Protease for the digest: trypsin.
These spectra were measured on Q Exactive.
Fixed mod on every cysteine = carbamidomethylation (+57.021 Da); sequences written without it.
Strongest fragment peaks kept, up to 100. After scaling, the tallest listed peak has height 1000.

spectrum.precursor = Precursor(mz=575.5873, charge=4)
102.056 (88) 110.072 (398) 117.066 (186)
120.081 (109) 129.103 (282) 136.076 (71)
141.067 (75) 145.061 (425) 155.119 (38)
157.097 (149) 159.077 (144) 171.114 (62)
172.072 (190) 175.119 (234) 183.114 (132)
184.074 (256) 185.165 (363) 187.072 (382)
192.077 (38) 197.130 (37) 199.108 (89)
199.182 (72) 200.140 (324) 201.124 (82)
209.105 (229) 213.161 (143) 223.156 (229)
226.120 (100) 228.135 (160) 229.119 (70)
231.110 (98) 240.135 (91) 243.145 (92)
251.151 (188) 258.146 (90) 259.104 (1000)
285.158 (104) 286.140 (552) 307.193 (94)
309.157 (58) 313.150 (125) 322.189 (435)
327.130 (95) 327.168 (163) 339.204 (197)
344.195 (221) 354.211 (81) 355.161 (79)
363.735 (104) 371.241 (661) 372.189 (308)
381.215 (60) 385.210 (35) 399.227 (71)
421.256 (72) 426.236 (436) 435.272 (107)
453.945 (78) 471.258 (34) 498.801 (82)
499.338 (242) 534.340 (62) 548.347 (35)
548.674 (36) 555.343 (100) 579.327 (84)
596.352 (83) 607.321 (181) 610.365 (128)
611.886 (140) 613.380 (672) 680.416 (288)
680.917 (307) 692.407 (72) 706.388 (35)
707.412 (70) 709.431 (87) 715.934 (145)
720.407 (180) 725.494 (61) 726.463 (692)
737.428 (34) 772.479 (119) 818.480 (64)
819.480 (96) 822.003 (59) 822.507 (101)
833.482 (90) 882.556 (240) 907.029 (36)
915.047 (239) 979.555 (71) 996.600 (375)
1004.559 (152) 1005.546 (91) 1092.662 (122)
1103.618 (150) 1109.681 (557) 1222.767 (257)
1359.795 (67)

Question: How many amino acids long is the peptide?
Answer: 22 amino acid residues.

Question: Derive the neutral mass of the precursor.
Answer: Mass (neutral) 2298.320 Da, computed as (m/z − 1.00728) × 4.

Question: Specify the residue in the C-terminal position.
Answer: R, arginine.

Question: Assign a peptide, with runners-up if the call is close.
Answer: SGNLVGEVLAHILNGVINKPVR [firm, 99%]

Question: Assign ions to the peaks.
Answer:
259.104 b3
726.463 y6
613.380 y5
371.241 y3
1109.681 y10
286.140 internal VGE
322.189 internal LAH
145.061 b2
110.072 imm(H)
187.072 internal GE
996.600 y9
185.165 internal LV-CO
200.140 internal NL-CO
372.189 b4
680.917 y12++ isotope
680.416 y12++
129.103 internal VG-CO
1222.767 y11
499.338 y4
882.556 y8
915.047 y17++
175.119 y1
209.105 internal AH
223.156 internal HI-CO
344.195 a4
172.072 internal GN
251.151 internal HI
117.066 a2
228.135 internal NL
157.097 internal VG
715.934 y13++
159.077 internal GE-CO
213.161 internal LV
611.886 y11++
610.365 y17+++
1092.662 y10-NH3
772.479 y14++
435.272 internal LAHI
285.158 internal GNL
363.735 y6++
822.507 y15++ isotope
555.343 y10++
231.110 a3
307.193 y5++
243.145 internal NK
102.056 imm(E)
709.431 y6-NH3
596.352 y5-NH3
498.801 y9++
201.124 internal EV-CO
354.211 y3-NH3
355.161 b4-NH3
453.945 y12+++
421.256 internal VLAH
399.227 internal LVGE
229.119 internal EV
822.003 y15++
197.130 internal PV
385.210 internal VGEV
548.347 y15+++
471.258 b5

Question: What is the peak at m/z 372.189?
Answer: For m/z 372.189, the assignment is b4: the first 4 residues (SGNL), charge 1+.

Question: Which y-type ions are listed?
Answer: y1, y3, y4, y5, y6, y8, y9, y10, y11, y12, y13, y14, y15 and y17.

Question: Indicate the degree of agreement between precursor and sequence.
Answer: From the calculated m/z, 575.5866, an error of +1.3 ppm follows.

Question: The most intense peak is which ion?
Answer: m/z 259.104 is b3: the first 3 residues (SGN), charge 1+.